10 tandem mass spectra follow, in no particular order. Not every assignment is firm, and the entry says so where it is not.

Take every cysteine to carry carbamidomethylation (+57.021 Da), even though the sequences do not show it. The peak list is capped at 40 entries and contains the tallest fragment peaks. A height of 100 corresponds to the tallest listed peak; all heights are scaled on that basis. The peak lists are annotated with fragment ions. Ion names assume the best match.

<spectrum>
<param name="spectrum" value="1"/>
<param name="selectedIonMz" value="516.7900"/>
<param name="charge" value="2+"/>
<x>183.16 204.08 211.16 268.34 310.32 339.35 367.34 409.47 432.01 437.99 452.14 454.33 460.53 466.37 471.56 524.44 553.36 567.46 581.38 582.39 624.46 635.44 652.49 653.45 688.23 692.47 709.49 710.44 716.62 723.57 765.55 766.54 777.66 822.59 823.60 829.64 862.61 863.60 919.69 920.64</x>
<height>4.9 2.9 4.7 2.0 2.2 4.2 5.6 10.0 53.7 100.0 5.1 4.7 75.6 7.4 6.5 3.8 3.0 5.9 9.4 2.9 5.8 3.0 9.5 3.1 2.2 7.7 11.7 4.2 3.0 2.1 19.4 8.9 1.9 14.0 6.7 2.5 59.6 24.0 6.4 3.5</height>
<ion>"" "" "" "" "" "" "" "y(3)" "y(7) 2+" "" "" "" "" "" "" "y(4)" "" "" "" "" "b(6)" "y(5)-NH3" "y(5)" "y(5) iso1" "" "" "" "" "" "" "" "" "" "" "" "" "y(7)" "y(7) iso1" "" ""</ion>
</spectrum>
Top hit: GLIPQN[+0.9840]YVK (low, 55%); or LPIM[+15.9949]QMRK (very low, 5%)
Another sequence also explains some of the peaks.

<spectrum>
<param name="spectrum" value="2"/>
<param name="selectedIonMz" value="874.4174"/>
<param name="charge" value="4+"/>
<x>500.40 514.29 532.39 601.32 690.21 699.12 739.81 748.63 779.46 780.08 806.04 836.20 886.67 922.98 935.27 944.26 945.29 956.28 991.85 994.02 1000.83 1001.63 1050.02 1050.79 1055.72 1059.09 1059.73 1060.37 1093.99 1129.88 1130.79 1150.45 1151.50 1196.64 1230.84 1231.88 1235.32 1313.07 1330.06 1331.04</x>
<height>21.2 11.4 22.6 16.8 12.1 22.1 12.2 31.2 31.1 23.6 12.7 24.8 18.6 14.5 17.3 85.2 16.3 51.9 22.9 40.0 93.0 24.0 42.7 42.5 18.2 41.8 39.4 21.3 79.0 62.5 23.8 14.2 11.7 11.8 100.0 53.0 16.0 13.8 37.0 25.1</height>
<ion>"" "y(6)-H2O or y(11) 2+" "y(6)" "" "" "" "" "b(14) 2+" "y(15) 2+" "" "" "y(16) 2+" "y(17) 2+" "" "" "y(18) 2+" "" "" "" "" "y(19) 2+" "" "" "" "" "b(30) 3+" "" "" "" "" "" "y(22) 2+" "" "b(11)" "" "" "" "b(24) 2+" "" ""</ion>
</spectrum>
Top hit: TDDGQITEHAQSLVLDTLCWLAGVHSN[+0.9840]GPGSSK (medium, 75%)

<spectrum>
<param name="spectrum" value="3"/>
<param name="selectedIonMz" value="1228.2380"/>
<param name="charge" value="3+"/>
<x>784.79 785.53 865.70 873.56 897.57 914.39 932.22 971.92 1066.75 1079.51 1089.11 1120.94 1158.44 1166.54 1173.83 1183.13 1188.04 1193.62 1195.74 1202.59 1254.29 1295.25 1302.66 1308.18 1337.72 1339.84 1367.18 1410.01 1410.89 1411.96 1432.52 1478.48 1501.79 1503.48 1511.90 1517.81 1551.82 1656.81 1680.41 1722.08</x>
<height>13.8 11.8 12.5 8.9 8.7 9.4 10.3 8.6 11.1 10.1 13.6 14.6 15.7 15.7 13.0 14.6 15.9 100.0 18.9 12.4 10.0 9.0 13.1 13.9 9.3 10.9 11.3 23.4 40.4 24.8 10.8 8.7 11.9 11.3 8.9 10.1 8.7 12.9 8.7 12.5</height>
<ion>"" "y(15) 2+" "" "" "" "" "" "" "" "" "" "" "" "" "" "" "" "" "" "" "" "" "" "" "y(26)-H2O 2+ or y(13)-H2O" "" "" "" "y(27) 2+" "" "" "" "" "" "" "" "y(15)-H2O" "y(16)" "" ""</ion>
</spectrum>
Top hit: TASAGTVSDAEVHSISNSSHSSITSAASSM[+15.9949]DSLDIDK with an M+1 precursor (low, 45%); or TDIM[+15.9949]GESSRTTILSGSSNTEATNSIEETGTSGTGFK (very low, 5%)
Another sequence also explains some of the peaks.

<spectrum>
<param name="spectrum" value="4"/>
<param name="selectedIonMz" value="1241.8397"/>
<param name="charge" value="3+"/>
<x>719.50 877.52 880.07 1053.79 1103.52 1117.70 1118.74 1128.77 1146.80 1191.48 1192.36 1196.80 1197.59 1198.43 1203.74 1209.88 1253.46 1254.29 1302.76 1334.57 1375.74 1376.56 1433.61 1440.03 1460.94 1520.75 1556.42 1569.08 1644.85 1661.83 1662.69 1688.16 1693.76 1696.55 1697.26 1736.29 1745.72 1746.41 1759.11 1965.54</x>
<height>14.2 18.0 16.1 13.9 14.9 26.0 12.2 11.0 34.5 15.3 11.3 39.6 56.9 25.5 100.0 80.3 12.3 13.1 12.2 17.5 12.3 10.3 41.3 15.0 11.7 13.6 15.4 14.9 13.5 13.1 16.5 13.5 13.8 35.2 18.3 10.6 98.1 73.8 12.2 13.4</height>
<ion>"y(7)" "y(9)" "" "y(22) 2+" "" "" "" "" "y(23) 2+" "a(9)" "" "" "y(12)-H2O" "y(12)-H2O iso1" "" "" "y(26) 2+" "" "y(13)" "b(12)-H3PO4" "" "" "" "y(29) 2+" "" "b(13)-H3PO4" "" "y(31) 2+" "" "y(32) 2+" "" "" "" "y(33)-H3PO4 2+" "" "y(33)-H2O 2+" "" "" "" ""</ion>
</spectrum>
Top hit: HPS[+79.9663]WEEEEDGGVWNTTGSQGSASSHNSASWGQGGK (medium, 65%); or HPSWEEEEDGGVWNTTGS[+79.9663]QGSASSHNSASWGQGGK (very low, 5%)
The doubt is over which residue is modified.

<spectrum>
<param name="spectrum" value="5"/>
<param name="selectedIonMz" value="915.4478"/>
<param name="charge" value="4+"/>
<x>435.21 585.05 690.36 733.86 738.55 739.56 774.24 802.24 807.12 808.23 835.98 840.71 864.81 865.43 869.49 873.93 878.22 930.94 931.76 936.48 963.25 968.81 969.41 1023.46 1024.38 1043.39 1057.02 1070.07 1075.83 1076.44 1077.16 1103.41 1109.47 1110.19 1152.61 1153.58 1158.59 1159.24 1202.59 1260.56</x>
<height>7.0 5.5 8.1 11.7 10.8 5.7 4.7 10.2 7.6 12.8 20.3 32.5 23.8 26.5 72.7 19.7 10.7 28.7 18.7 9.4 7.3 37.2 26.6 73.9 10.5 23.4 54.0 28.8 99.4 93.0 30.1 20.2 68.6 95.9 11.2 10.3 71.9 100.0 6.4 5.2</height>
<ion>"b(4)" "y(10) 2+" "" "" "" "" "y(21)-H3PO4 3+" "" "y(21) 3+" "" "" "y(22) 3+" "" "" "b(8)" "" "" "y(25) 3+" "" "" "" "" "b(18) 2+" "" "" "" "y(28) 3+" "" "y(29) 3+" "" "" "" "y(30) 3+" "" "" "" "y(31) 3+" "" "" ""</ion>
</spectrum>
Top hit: GEFTGTYITAVTATS[+79.9663]NEIKESPLHGTQNTINKR (very low, 10%); or GEFTGTYITAVTATSNEIKES[+79.9663]PLHGTQNTINKR (very low, 10%); or GEFTGTYIT[+79.9663]AVTATSNEIKESPLHGTQNTINKR (very low, 5%)
The doubt is over which residue is modified.

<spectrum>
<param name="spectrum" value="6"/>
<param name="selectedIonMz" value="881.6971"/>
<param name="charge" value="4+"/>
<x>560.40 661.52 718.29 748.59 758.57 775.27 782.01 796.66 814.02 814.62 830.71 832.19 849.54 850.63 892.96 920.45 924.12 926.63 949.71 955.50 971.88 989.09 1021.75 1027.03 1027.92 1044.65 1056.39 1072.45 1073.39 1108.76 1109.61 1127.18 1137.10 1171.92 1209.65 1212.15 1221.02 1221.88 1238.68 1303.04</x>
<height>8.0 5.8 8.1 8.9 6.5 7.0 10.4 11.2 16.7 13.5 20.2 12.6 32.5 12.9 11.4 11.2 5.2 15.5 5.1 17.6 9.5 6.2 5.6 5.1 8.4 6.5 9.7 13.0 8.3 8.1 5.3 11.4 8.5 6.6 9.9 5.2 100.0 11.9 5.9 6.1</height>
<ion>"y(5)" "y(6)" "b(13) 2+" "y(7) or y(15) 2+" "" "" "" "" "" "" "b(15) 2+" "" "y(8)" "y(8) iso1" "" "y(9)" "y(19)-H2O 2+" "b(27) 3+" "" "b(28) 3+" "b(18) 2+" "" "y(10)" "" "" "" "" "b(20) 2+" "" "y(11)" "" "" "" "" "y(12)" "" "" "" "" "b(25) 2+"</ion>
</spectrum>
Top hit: IKVPEQIKPSVSQPQPANSNN[+0.9840]GTSTATSTNNNAK (very low, 20%); or IKVPEQIKPSVSQ[+0.9840]PQPANSNNGTSTATSTNNNAK (very low, 10%); or IKVPEQIKPSVSQPQPAN[+0.9840]SNNGTSTATSTNNNAK (very low, 10%); or IKVPEQIKPSVSQPQPANSN[+0.9840]NGTSTATSTNNNAK (very low, 10%)
The doubt is over which residue is modified.

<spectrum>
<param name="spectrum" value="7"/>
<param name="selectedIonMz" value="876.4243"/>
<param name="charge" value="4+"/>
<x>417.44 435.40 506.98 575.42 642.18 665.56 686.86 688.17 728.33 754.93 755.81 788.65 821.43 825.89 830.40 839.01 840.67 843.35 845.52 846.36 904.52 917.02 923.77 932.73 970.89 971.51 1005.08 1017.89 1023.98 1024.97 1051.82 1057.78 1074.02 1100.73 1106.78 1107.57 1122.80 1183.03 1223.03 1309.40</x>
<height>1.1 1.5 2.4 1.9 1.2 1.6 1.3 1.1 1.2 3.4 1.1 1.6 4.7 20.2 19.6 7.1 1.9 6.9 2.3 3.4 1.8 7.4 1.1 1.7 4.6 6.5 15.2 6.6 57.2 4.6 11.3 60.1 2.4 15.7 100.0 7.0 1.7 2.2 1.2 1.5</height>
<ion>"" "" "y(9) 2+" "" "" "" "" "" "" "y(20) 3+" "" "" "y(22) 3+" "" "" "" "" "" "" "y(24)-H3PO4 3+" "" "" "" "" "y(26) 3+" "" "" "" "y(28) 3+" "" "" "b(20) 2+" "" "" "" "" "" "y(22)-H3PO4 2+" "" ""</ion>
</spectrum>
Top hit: GEFTGTYITAVTATSNEIKES[+79.9663]PLHGTQNTINK (very low, 20%); or GEFTGTYITAVTATS[+79.9663]NEIKESPLHGTQNTINK (very low, 15%); or GEFTGTYITAVT[+79.9663]ATSNEIKESPLHGTQNTINK (very low, 10%); or GEFTGTYIT[+79.9663]AVTATSNEIKESPLHGTQNTINK (very low, 5%)
The doubt is over which residue is modified.

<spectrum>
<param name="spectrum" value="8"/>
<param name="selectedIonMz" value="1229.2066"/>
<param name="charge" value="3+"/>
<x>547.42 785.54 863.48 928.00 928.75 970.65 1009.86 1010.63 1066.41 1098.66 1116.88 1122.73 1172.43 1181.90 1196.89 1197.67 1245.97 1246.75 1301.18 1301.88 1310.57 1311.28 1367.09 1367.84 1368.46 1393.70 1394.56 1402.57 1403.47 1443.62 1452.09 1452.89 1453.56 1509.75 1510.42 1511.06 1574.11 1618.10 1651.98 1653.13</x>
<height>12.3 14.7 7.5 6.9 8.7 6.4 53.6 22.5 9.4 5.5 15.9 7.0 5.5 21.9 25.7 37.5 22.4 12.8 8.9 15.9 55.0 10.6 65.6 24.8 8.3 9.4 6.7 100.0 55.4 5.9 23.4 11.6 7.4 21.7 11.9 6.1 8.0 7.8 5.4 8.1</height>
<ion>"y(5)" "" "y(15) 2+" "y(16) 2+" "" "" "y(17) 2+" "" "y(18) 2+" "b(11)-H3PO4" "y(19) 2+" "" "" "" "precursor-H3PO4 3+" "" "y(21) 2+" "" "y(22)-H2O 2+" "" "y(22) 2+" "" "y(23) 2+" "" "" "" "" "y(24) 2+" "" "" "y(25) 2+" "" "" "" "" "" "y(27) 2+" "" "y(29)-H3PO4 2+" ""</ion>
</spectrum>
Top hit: VGESS[+79.9663]EDVALEEETIYENEGFRPYAEDTLSAR (low, 45%); or VGES[+79.9663]SEDVALEEETIYENEGFRPYAEDTLSAR (low, 40%)
The doubt is over which residue is modified.

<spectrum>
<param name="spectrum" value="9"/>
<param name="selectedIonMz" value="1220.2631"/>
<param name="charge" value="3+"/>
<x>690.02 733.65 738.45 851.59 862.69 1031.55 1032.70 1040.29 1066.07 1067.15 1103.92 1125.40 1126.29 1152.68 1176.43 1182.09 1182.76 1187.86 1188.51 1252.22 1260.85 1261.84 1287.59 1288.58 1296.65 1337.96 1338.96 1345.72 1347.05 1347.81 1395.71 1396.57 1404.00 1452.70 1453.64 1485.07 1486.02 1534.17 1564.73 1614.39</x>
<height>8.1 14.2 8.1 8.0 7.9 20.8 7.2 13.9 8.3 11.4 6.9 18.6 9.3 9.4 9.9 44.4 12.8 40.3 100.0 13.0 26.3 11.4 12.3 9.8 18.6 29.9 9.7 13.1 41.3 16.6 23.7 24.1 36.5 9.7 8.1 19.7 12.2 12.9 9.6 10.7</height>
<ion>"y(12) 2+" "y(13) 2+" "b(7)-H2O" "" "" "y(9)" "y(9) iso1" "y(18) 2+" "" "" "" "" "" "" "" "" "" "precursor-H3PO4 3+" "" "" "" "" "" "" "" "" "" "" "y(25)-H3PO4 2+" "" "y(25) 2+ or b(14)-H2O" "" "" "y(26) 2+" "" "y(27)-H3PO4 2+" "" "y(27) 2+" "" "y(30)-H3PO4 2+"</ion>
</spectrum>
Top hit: GEFTGTYITAVTATS[+79.9663]NEIKESPLHGTQNTINKR (low, 50%); or GEFTGTYITAVTATSNEIKES[+79.9663]PLHGTQNTINKR (very low, 15%); or GEFTGTYITAVTAT[+79.9663]SNEIKESPLHGTQNTINKR (very low, 10%); or GEFTGTYITAVT[+79.9663]ATSNEIKESPLHGTQNTINKR (very low, 10%)
The doubt is over which residue is modified.

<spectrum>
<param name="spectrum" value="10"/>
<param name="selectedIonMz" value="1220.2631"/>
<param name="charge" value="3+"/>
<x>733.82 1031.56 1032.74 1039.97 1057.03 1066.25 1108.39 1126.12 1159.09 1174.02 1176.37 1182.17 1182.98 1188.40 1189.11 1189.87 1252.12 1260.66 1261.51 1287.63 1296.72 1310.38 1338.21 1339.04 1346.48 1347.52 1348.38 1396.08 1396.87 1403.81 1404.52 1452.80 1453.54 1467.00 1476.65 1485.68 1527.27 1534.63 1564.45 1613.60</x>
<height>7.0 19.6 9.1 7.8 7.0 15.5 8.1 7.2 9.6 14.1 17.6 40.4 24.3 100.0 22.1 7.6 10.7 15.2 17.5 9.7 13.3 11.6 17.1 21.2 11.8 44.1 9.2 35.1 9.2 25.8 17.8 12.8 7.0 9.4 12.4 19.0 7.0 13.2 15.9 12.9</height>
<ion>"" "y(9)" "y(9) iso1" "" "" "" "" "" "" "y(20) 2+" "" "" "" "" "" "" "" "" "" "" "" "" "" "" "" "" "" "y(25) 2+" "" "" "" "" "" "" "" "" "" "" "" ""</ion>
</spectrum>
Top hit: GEFTGTYITAVTATSNEIKES[+79.9663]PLHGTQNTINKR (very low, 30%); or GEFTGTYITAVTATS[+79.9663]NEIKESPLHGTQNTINKR (very low, 20%); or GEFTGTYITAVTAT[+79.9663]SNEIKESPLHGTQNTINKR (very low, 5%)
The doubt is over which residue is modified.

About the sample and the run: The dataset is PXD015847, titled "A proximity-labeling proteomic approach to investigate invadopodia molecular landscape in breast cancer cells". The sample was sourced from Homo sapiens. Proteins were subjected to digestion with trypsin. Data acquired on LTQ Orbitrap Velos. The fragment scans are low resolution (about ±0.5 m/z).